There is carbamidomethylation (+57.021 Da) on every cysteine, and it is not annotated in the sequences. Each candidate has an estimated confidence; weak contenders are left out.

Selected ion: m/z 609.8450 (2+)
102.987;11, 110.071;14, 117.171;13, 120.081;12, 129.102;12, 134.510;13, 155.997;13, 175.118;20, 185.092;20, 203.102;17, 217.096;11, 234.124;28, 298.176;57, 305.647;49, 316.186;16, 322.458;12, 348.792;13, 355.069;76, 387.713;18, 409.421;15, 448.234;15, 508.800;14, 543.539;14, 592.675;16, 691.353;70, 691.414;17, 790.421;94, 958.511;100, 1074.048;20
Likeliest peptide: TTLIVKDCIR
Reliability: near certain, 99%
Error: -3.9 ppm | From protein: Titin (Ttn, A2ASS6) | Location: 26553-26562 | Taxon: Mus musculus
Annotation: 175.118 = y1 | 448.234 = y3 | 691.353 = y5 | 790.421 = y6 | 508.800 = y8 2+ | 203.102 = b2 | 316.186 = b3 | 185.092 = b2-H2O | 298.176 = b3-H2O

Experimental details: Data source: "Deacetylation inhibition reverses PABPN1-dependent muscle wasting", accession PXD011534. Species: Mus musculus. Experimental condition: genotype: PABPN1 knockdown (shRNA); extract: acetyl-lysine peptide enrichment. Proteins were subjected to digestion with trypsin. Source instrument: Q Exactive.